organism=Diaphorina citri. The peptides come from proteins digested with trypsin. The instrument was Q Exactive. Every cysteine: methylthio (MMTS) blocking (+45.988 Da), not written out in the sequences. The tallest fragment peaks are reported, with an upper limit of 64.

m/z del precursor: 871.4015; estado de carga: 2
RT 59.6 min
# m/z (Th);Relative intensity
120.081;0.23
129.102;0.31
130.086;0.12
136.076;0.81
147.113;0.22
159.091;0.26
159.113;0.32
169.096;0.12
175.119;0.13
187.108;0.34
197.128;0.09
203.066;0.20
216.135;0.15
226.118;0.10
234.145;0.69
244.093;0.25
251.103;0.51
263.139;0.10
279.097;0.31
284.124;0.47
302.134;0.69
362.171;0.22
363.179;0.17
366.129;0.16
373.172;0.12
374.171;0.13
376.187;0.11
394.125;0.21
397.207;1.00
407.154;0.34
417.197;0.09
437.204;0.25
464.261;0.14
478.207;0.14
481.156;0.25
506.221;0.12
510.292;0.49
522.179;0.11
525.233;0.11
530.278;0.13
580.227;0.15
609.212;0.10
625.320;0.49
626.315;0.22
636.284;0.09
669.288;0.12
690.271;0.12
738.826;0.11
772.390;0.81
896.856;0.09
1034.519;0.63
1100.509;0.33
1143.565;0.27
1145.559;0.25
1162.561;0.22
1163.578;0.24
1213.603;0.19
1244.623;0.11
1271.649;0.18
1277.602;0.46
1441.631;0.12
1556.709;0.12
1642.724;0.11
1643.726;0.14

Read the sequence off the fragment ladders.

The precursor has m/z 871.4015 and charge 2+, which gives a neutral mass of 1740.788 Da.

y series, read from the C-terminus, starting from water plus a proton (19.018):
y1 147.113: +128.095 = K
y2 234.145: +87.032 = S
y3 397.207: +163.062 = Y
y4 510.292: +113.085 = L/I
y5 625.320: +115.028 = D
y6 772.390: +147.070 = F
y8 1034.519: +262.129 = a gap that could be V + Y
y10 1277.602: +243.083 = a gap that could be D + Q, or E + N, or G + W
y 1642.724: +365.122 = a gap, not read here
Difference between MH+ and the last y ion: 99.07 = V

Reading from the N-terminal end, the b series starts at a proton (1.007):
b2 187.108: +186.101 = a gap that could be S + V
b3 302.134: +115.026 = D
b5 580.227: +278.093 = a gap that could be D + Y, or F + M, or M + M(+15.99)

Given the precursor mass, the b ion at 187.108 and the y ion at 1642.724 break bonds that are 87.03 apart: S
Given the precursor mass, the b ion at 302.134 and the y ion at 1277.602 break bonds that are 163.07 apart: Y
Given the precursor mass, the b ion at 580.227 and the y ion at 1277.602 break bonds that are 115.03 apart: D
Given the precursor mass, the b ion at 580.227 and the y ion at 1034.519 break bonds that are 128.06 apart: Q

That gives VSDYDQ{262.129}FDLYSK; these steps do not settle the rest. L stands for leucine or isoleucine, which have the same mass.

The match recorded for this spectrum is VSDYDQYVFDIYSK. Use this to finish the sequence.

262.129: YV, 262.132 by calculation
The whole peptide comes to 1740.788 Da, against 1740.788 measured.

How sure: 0.99
Peak annotations:
* 397.207 = y3
* 772.390 = y6
* 136.076 = imm. Y
* 302.134 = b3
* 234.145 = y2
* 1034.519 = y8
* 251.103 = int YS
* 510.292 = y4
* 625.320 = y5
* 284.124 = b3-H2O
* 1277.602 = y10
* 407.154 = int YDQ
* 187.108 = b2
* 159.113 = a2
* 129.102 = y1-H2O
* 279.097 = int DY
* 481.156 = int SDYD
* 244.093 = int DQ
* 1145.559 = y9-NH3
* 120.081 = imm. F
* 362.171 = int VFD
* 147.113 = y1
* 394.125 = int DYD
* 203.066 = int SD
* 366.129 = int SDY
* 216.135 = y2-H2O
* 580.227 = b5
* 1643.726 = y13 isotope
* 130.086 = y1-NH3
* 690.271 = b6-H2O
* 506.221 = int DQYV
* 169.096 = b2-H2O
* 525.233 = int YVFD
* 1642.724 = y13
* 376.187 = int FDI
* 522.179 = int DYDQ
* 263.139 = int YV